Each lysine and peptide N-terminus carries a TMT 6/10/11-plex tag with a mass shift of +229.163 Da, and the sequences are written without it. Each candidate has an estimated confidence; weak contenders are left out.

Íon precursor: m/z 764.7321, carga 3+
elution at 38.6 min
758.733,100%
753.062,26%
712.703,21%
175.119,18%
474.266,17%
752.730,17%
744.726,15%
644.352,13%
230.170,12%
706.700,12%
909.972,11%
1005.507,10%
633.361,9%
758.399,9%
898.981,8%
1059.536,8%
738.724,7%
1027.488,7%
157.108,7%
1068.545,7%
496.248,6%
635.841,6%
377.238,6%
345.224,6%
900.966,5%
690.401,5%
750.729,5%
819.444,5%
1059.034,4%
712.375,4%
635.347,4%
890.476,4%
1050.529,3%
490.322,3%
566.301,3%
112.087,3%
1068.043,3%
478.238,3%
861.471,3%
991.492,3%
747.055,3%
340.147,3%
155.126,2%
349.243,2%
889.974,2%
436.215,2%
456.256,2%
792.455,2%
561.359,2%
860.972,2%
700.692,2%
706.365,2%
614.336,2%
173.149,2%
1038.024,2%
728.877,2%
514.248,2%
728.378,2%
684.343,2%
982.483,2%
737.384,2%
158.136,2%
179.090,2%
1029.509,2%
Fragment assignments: y1 +R = 175.119 | y3 +VA = 345.224 | y4 +E = 474.266 | y8++ = 633.361 | y10++ +AD[Cation:Na] = 737.384 | b1 +F = 377.238 | b2 +L = 490.322 | b3 +A = 561.359 | b4 +E = 690.401 | b5 +E = 819.444 | b6 +A = 890.476 | b7 +D[Cation:Na] = 1027.488 | b11++ = 909.972 | b14++ +EVA = 1059.536 | y1-H2O = 157.108 | y4-H2O = 456.256 | y10-H2O++ = 728.378 | y10-NH3++ = 728.877 | b11-H2O++ = 900.966 | a1 = 349.243 | precursor-H2O+++ = 758.733 | int. RKYD = 792.455 | Imm-R-NH3 = 112.087 | tag ion = 230.170
Top hit: FLAEEADRKYDEVAR with a sodium ion in place of a proton (+21.982 Da) (unlocalised), probable, 90%
Observed mass: 2291.174 Da

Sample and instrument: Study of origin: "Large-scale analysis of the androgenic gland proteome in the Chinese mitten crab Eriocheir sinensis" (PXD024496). Sample from Eriocheir sinensis. Proteins were proteolysed with trypsin. Peptides were fragmented with HCD and the spectra were recorded on Q Exactive HF.